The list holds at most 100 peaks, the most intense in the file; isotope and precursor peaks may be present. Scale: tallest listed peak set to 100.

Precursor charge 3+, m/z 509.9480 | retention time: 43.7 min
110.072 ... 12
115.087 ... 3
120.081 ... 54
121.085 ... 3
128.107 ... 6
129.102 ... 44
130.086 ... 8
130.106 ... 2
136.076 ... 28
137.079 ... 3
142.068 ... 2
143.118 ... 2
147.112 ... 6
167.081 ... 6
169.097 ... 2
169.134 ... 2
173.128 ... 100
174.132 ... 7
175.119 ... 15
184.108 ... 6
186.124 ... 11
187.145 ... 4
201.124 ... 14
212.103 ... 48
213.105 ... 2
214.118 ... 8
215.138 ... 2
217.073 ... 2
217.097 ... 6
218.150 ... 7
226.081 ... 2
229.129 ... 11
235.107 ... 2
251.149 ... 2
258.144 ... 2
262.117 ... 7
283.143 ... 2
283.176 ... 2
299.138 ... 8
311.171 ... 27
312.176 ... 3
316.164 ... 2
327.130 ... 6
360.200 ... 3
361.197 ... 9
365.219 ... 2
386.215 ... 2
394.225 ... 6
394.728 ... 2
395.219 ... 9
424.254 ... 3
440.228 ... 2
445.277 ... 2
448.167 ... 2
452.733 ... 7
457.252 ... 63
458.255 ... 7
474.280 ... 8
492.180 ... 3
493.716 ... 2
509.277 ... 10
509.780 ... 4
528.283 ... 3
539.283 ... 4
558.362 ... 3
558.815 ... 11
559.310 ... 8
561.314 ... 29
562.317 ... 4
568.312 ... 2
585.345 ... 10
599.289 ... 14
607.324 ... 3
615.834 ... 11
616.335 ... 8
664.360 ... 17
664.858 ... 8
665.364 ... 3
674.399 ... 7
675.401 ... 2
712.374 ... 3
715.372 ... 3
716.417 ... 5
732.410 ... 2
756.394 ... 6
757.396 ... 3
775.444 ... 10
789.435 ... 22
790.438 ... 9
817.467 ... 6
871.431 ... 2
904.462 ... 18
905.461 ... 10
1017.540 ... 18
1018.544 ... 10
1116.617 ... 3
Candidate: SIPNVLDGFKPGQR (99%)
Modified residues: none
Formula: C68H110N20O20
Monoisotopic mass: 1526.8205 Da
Share of listed intensity explained: 63%
Backbone bonds with an ion: 11 of 13
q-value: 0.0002
Species: Saccharomyces cerevisiae
Residues whose order the peaks leave open: S1-I2, G12-Q13
What each peak is: 175.119 -> y1 | 360.200 -> y3 | 457.252 -> y4 | 229.129 -> y4++ | 585.345 -> y5 | 732.410 -> y6 | 789.435 -> y7 | 395.219 -> y7++ | 904.462 -> y8 | 452.733 -> y8++ | 1017.540 -> y9 | 1116.617 -> y10 | 558.815 -> y10++ | 615.834 -> y11++ | 664.360 -> y12++ | 201.124 -> b2 | 440.228 -> y4-NH3 | 607.324 -> y11-NH3++ | 173.128 -> a2 | 184.108 -> internal PN-CO | 186.124 -> internal NV-CO | 212.103 -> internal PN | 214.118 -> internal NV | 283.176 -> internal KPG | 311.171 -> internal PNV | 424.254 -> internal IPNV | 539.283 -> internal PNVLD | 120.081 -> Imm-F | 121.085 -> Imm-F M+1 | 174.132 -> a2 M+1 | 213.105 -> internal PN M+1 | 312.176 -> internal PNV M+1 | 458.255 -> y4 M+1 | 616.335 -> y11++ M+1 | 664.858 -> y12++ M+1 | 665.364 -> y12++ M+2 | 790.438 -> y7 M+1 | 905.461 -> y8 M+1 | 1018.544 -> y9 M+1
Likely also present: HLGSFGITGTLGLQK, 3+, precursor 510.29. Ions: 147.112 -> y1 | 251.149 -> b2 | 445.277 -> y4 | 558.362 -> y5 | 599.289 -> b6 | 712.374 -> b7

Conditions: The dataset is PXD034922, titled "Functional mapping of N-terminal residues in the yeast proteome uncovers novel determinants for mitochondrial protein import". The sample comes from Saccharomyces cerevisiae. Sample details: strain: BY4741; material: cells; genotype: ARD1-protein A tagged; treatment: bait Ard1p (NatA); extract: IgG affinity purification of translating ribosomes (sel-TRAP). The protease here was trypsin. The fragmentation method was HCD, and the measurements were made on Q Exactive.